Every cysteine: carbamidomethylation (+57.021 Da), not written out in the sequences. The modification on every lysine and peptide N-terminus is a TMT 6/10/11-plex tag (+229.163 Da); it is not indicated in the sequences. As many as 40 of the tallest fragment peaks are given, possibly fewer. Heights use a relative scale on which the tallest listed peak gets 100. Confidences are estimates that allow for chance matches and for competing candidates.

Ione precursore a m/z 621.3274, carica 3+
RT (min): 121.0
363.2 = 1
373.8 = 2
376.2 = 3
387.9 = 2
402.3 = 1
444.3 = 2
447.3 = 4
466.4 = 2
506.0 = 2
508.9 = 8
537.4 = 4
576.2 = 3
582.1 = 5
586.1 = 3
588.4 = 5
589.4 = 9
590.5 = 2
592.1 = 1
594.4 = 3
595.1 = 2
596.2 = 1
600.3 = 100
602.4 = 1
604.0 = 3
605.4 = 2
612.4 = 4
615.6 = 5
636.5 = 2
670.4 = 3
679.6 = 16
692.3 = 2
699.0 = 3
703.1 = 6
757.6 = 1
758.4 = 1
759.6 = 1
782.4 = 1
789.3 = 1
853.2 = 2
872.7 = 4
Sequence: RFQLLEGPPESM(+15.99)GR, fairly confident
Molecular formula: C78[13C]4H133N22[15N]O24S | Calculated monoisotopic mass: 1860.9719 Da | Precursor mass error: -6.2 ppm | Source protein: Rab GDP dissociation inhibitor alpha (Gdi1, P50398) | Position in protein: 55-68 | Measured neutral mass: 1860.960 Da | Order not shown by the fragments: R1-L5, P9-E10, S11-R14
Assignments: 444.3 is b5 2+ | 508.9 is b6 2+ | 537.4 is b7 2+ | 586.1 is b8 2+ | 692.3 is y6 | 699.0 is b10 2+

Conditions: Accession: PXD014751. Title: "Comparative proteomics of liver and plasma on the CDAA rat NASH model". The origin of the sample is Rattus norvegicus. Conditions of this sample: strain: Han Wistar (RjHan:WI); time: 12 weeks on diet; diet: CDAA and CSAA animals mixed in one TMT plex. Enzyme used for proteolysis: trypsin. How were the spectra acquired? On Orbitrap Fusion Lumos, using CID. Expect fragment mass errors of up to 0.5 m/z.